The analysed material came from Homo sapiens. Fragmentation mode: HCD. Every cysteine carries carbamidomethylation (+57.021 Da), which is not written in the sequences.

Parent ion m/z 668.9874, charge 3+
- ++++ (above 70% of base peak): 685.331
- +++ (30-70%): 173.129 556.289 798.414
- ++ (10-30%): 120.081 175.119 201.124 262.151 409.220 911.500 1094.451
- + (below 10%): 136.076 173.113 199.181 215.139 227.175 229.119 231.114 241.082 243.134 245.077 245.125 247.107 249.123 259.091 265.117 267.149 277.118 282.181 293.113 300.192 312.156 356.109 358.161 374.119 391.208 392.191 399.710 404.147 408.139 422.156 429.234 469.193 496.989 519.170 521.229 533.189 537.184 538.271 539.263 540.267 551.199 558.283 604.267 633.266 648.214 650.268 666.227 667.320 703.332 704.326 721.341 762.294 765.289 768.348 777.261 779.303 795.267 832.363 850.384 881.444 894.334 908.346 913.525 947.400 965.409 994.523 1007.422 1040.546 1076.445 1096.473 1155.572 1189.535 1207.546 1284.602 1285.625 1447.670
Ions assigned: {"175.119": "y(1) +R", "262.151": "y(2) +S", "409.220": "y(3) +F", "556.289": "y(4) +F", "685.331": "y(5) +E", "798.414": "y(6) +I", "399.710": "y(6)^2", "911.500": "y(7) +L", "1040.546": "y(8) +E", "1155.572": "y(9) +D", "1284.602": "y(10) +E", "1447.670": "y(11) +Y", "201.124": "b(2) +SI", "300.192": "b(3) +V", "429.234": "b(4) +E", "558.283": "b(5) +E", "721.341": "b(6) +Y", "850.384": "b(7) +E", "965.409": "b(8) +D", "1094.451": "b(9) +E", "1207.546": "b(10) +L", "245.125": "y(2)-17", "391.208": "y(3)-18", "392.191": "y(3)-17", "539.263": "y(4)-17", "667.320": "y(5)-18", "282.181": "b(3)-18", "540.267": "b(5)-18", "703.332": "b(6)-18", "947.400": "b(8)-18", "1076.445": "b(9)-18", "1189.535": "b(10)-18", "173.129": "a(2)", "199.181": "int(LI-28)", "215.139": "int(EL-28)", "227.175": "int(LI)", "229.119": "int(VE)", "241.082": "int(EE-18)", "243.134": "int(EL)", "245.077": "int(ED)", "249.123": "int(EF-28)", "259.091": "int(EE)", "265.117": "int(EY-28)", "277.118": "int(EF)", "293.113": "int(EY)", "356.109": "int(EDE-18)", "358.161": "int(VEE)", "374.119": "int(EDE)", "404.147": "int(EEY-18)", "408.139": "int(YED)", "422.156": "int(EEY)", "521.229": "int(VEEY)", "537.184": "int(EYED)", "551.199": "int(EEYE)", "120.081": "Imm-F", "136.076": "Imm-Y"}
Top candidate: SIVEEYEDELIEFFSR
Conf.: 0.99
Mods: none | Formula: C91H133N19O32 | Mass error: +2.0 ppm | Share of listed intensity explained: 90% | Bond coverage: 14 of 15 | Protein's organism: Homo sapiens | Measured neutral mass: 2003.940 Da | Order taken from the database: S1-I2